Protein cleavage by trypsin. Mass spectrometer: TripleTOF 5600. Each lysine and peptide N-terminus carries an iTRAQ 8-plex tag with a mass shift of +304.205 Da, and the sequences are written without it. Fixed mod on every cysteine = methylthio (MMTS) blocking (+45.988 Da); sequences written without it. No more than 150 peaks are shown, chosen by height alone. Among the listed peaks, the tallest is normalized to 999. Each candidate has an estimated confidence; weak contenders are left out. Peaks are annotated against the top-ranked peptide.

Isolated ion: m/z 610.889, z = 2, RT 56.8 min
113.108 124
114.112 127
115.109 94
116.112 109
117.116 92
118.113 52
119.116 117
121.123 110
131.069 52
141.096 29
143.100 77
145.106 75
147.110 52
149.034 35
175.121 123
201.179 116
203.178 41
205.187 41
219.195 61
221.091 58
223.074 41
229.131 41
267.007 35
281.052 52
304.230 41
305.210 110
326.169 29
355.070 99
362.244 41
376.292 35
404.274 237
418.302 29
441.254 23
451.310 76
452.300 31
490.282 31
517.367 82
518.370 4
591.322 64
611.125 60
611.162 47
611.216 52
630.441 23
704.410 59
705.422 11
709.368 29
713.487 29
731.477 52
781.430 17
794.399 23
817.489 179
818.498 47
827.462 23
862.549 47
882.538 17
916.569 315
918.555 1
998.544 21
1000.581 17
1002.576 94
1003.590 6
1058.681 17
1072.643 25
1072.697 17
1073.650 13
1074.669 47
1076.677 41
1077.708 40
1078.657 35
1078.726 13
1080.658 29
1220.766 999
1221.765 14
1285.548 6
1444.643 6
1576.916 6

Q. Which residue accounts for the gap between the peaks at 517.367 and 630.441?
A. The distance between the peaks is 113.074, which fits the residue mass of leucine or isoleucine (L/I), 113.084.

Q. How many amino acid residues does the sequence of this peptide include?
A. Length: 8 residues.

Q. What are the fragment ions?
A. y(1) +R at 175.121 | y(4) +MIA at 490.282 | y(5) +T at 591.322 | y(6) +L at 704.410 | y(7) +L at 817.489 | b(1) +V at 404.274 | b(2) +L at 517.367 | b(3) +L at 630.441 | b(5) +TM at 862.549 | y(2)-NH3 at 229.131 | b(4)-H2O at 713.487 | a(1) at 376.292 | p at 1220.766 | cleaved tag at 305.210 | reporter ion at 113.108 | reporter ion at 114.112 | reporter ion at 115.109 | reporter ion at 116.112 | reporter ion at 117.116 | reporter ion at 118.113 | reporter ion at 119.116 | reporter ion at 121.123 | b(2)+i at 518.370 | y(7)+i at 818.498 | p+i at 1221.765

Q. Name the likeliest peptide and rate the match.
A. VLLTMIAR
Certainty: secure, 99%
Close rivals: nothing close

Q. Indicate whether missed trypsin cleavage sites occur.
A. No missed sites.

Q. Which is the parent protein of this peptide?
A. Vesicle-trafficking protein SEC22b (SEC22B, O75396), residues 2 to 9.

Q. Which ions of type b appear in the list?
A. b1, b2, b3 and b5.

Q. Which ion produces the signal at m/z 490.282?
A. m/z 490.282 is assigned as y(4), that is, the last 4 residues (MIAR), charge 1+.